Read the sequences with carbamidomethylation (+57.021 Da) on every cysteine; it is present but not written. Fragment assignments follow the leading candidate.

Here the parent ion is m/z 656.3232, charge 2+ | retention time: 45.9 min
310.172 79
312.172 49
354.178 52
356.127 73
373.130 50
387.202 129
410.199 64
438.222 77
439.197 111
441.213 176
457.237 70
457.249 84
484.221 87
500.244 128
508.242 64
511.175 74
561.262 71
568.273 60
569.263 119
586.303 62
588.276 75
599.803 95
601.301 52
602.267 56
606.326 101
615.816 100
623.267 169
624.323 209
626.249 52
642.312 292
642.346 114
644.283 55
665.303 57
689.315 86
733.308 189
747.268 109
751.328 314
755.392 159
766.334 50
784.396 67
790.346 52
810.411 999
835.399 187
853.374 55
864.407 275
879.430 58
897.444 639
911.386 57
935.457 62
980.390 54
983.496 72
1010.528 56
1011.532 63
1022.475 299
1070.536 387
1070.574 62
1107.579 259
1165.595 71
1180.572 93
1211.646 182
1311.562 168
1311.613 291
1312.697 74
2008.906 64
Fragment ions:
- 810.411: y6
- 897.444: y7
- 1107.579: y9
- 624.323: precursor-CH4SO^2
- 439.197: internal QFY
- 484.221: b5-H2O
- 310.172: y2
- 1011.532: y8 isotope
- 568.273: y4-NH3
- 879.430: y7-H2O
- 1010.528: y8
- 354.178: internal PQQ
Call: M(ox)GPLSPQQFYK
Estimated probability: 0.99
Also possible: none found
Modifications: oxidation on M1
Share of listed intensity explained: 31%
Precursor neutral mass: 1310.632 Da

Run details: Digestion was done with trypsin. For these measurements the instrument was timsTOF Pro.